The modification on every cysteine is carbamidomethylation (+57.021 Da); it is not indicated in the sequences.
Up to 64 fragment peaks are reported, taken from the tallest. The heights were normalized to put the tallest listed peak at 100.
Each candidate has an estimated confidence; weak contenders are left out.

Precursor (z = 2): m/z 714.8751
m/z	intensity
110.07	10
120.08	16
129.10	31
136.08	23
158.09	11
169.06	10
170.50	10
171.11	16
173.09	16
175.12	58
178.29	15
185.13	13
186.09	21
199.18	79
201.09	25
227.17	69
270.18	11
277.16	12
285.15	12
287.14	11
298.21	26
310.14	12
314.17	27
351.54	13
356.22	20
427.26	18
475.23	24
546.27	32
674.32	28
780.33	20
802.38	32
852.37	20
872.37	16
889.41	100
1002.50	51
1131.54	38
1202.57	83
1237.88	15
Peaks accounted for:
- y1 +R, 175.12
- y4 +AND, 475.23
- y5 +A, 546.27
- y6 +Q, 674.32
- y7 +Q, 802.38
- y8 +S, 889.41
- y9 +L, 1002.50
- y10 +E, 1131.54
- y11 +A, 1202.57
- b2 +LI, 227.17
- b3 +A, 298.21
- b4 +E, 427.26
- y1-NH3, 158.09
- a2, 199.18
- internal-AE-CO, 173.09
- internal-IA, 185.13
- internal-AN, 186.09
- internal-AE, 201.09
- internal-IAE, 314.17
Likeliest peptide: LIAELSQQAANDR 99%
Elemental formula: C59H101N19O22
Error: -0.8 ppm
Share of listed intensity explained: 72%
Bonds covered: 9 of 12
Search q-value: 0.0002

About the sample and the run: The analysed material came from Arabidopsis thaliana. Sample conditions: genotype: PRR9:PRR9-GFP transgenic; material: seedlings; treatment: blue light 40 µmol m-2 s-1; time: 5 h blue light from ZT0 (ZT5); medium: MS medium with 3% sucrose; extract: GFP-Trap immunoprecipitation of PRR9-GFP, on-bead trypsin digest. The digest was prepared with trypsin. Mass spectrometer: Orbitrap Fusion Lumos. Fragmentation method: HCD.